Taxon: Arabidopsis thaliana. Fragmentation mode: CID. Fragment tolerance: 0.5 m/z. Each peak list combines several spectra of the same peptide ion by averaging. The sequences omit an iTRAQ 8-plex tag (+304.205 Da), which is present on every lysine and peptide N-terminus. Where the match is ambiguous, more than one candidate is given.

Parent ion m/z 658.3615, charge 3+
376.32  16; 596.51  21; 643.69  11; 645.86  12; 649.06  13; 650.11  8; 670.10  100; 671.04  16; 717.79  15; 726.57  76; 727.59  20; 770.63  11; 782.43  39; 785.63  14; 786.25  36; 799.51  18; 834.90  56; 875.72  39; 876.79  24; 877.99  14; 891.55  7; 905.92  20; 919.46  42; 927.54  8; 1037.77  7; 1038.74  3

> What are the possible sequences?
AENYHQQYLAK (probable)

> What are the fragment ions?
b(8)^2+ (670.10), b(9)^2+ (726.57), b(5) (919.46), b(4) (782.43), y(7)^2+ (596.51), y(10)^2+ (799.51), b(1) (376.32), b(9)-H2O^2+ or b(9)-NH3^2+ (717.79), y(6)-NH3 (1037.77), a(5) (891.55), y(6)-NH3 iso1 (1038.74)

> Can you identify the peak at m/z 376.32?
The signal at m/z 376.32 corresponds to b(1), namely the first residue (A), charge 1+.

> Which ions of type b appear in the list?
b1, b4, b5, b8 and b9.

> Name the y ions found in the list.
y7 and y10.